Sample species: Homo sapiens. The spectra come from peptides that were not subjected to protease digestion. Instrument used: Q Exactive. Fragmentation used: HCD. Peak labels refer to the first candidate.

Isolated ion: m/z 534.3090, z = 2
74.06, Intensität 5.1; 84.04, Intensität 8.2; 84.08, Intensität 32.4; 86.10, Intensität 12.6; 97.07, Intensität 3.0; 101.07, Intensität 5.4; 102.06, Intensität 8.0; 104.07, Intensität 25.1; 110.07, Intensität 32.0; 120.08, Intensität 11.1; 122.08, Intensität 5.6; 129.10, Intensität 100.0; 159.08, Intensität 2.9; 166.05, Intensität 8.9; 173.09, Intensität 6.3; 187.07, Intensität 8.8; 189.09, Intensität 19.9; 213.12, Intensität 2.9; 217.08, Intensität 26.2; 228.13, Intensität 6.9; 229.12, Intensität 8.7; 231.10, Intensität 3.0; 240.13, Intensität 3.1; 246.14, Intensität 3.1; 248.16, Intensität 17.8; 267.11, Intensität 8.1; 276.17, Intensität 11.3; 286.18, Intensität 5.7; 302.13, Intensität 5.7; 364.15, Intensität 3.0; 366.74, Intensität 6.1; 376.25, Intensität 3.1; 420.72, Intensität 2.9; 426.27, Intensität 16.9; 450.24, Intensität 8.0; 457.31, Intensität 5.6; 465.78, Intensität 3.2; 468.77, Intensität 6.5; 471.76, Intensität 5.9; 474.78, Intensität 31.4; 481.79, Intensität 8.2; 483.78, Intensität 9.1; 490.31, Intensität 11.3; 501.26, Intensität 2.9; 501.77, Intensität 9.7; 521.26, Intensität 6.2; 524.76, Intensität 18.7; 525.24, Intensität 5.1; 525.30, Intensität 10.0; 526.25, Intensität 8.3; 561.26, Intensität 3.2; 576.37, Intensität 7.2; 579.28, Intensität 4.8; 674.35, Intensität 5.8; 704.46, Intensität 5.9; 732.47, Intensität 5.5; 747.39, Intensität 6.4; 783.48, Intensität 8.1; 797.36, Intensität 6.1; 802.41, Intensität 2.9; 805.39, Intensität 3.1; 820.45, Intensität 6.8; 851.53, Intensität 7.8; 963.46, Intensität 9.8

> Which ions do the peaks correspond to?
y2 +KT at 248.16, y3 +K at 376.25, y5 +SI at 576.37, y6 +K at 704.46, y7 +F at 851.53, y7++ at 426.27, b2 +SE at 217.08, b3 +F at 364.15, b5 +KS at 579.28, b7 +IK at 820.45, b8++ +K at 474.78, y1-H2O at 102.06, y8-H2O++ at 481.79, b5-H2O at 561.26, b6-H2O at 674.35, b8-H2O++ at 465.78, a2 at 189.09, parent-H2O++ at 525.30, int KSIK at 457.31, immonium T at 74.06, immonium E-H2O at 84.04, immonium K-NH3 at 84.08, immonium L/I at 86.10, immonium F at 120.08

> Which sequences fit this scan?
SEFKSIKKT
How sure: high

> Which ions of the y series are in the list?
y2, y3, y5, y6 and y7.

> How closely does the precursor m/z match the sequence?
Error +1.1 ppm vs. calculated m/z 534.3084.